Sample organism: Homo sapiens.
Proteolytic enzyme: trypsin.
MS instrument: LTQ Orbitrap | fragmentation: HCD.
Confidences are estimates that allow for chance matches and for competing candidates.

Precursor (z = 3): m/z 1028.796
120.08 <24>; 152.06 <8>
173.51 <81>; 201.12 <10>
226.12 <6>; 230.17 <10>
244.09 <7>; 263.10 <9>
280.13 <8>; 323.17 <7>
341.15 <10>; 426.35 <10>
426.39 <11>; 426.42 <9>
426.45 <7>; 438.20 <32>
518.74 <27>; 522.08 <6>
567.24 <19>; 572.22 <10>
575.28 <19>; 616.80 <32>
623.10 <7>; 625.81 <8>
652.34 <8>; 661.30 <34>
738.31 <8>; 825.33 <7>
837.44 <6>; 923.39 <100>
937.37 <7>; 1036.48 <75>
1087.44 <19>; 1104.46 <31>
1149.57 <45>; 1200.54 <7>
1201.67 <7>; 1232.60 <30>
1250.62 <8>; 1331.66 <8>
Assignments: y(2) +FN 280.13, y(10) 1104.46, b(4) 661.30, b(6) +FD 923.39, b(7) +L 1036.48, b(8) +L 1149.57, b(9) +T 1250.62, y(2)-NH3 263.10, y(10)-NH3 1087.44, b(9)-H2O 1232.60, b(10)-H2O 1331.66, int. TV 201.12, int. PQ 226.12, int. NE 244.09, int. PPQ 323.17, int. NEP 341.15, int. NEPP 438.20, int. PPQDE 567.24, Imm-F 120.08, intact tag 230.17
Ranked matches:
1. (+229.16)-DNSDFDLLTVSETANEPPQDEGNSFN, 90%
Mods: a TMT 6/10/11-plex tag on the N-terminus
Elemental formula: C127[13C]4H195N32[15N]O53
Calculated monoisotopic mass: 3083.3683 Da
Matched intensity: 63%
Protein: Eukaryotic translation initiation factor 3 subunit D (EIF3D, O15371)
Position in protein: 282-307
Measured neutral mass: 3083.366 Da
Specificity: one end was not made by the enzyme
Residues whose order the peaks leave open: D1-D4, F5-D6, V10-E16, P17-S24, F25-N26